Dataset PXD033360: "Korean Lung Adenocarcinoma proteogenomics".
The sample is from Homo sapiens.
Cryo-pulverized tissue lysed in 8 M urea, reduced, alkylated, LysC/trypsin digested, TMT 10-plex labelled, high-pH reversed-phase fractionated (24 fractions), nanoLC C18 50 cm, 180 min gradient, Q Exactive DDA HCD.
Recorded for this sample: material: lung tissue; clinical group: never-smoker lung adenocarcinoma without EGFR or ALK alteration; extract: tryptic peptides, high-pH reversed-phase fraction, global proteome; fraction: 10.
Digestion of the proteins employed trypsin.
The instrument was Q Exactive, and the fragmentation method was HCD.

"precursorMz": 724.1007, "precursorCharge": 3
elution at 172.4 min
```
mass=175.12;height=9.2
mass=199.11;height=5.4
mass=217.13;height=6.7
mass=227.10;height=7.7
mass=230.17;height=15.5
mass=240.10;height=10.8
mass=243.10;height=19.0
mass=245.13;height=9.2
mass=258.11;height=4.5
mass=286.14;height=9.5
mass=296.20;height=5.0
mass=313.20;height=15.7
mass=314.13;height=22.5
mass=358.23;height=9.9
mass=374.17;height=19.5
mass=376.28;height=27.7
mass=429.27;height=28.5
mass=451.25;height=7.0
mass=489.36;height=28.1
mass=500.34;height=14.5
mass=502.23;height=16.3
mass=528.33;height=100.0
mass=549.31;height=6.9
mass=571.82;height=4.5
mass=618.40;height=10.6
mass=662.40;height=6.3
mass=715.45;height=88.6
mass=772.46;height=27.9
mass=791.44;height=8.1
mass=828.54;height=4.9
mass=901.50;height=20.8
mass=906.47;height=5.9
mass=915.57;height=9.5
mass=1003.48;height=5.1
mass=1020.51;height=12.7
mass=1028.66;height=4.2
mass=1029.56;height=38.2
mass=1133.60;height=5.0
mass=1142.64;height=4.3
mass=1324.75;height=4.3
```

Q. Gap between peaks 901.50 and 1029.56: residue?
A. The distance between the peaks is 128.06, which fits the residue mass of glutamine (Q), 128.06.

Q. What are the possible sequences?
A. [TMT6plex]-AQVPFEQILSLPELK[TMT6plex]
Posterior probability: 0.99

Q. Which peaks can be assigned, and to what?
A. 528.33 b(3), 715.45 y(4), 1029.56 b(7), 429.27 b(2), 489.36 y(2), 772.46 b(5), 376.28 y(1), 901.50 b(6), 374.17 internal PFE, 502.23 internal PFEQ, 230.17 intact tag, 500.34 a(3), 240.10 internal EQ-H2O, 618.40 y(3), 358.23 y(4)²⁺, 915.57 y(6), 245.13 internal PF, 227.10 internal PE, 217.13 internal PF-CO, 199.11 internal PE-CO, 828.54 y(5), 258.11 internal EQ, 1324.75 b(10)-H2O, 1142.64 b(8), 1028.66 y(7)